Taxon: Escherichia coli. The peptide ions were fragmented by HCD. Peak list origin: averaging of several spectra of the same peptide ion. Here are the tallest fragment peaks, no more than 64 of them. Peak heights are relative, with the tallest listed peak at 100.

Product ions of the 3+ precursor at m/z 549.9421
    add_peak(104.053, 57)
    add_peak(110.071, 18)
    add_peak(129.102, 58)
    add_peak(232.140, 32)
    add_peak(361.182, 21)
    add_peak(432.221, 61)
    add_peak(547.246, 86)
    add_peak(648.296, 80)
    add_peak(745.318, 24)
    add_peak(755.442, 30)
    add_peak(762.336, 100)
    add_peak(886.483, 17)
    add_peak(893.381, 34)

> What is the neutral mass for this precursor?
1646.804 Da [(m/z − 1.00728) × 3].

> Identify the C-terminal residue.
Arginine, written R.

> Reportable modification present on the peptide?
The answer is no.

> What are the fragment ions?
232.14 y2+ +GR, 361.18 y3+ +E, 432.22 y4+ +A, 547.25 y5+ +D, 648.30 y6+ +T, 762.34 y7+ +N, 893.38 y8+ +M, 755.44 b7+, 886.48 b8+ +M, 745.32 y7-NH3+, 104.05 M immonium

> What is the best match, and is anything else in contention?
NGKKVEVMNTDAEGR (confidence 99%)

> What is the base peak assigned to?
The ion at m/z 762.336 is y7+, corresponding to the last 7 residues (NTDAEGR), charge 1+.

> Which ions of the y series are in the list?
y2, y3, y4, y5, y6, y7 and y8.

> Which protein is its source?
Peptidase B (pepB, P37095), residues 267 to 281.

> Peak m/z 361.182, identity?
For m/z 361.182, the assignment is y3+: the last 3 residues (EGR), charge 1+.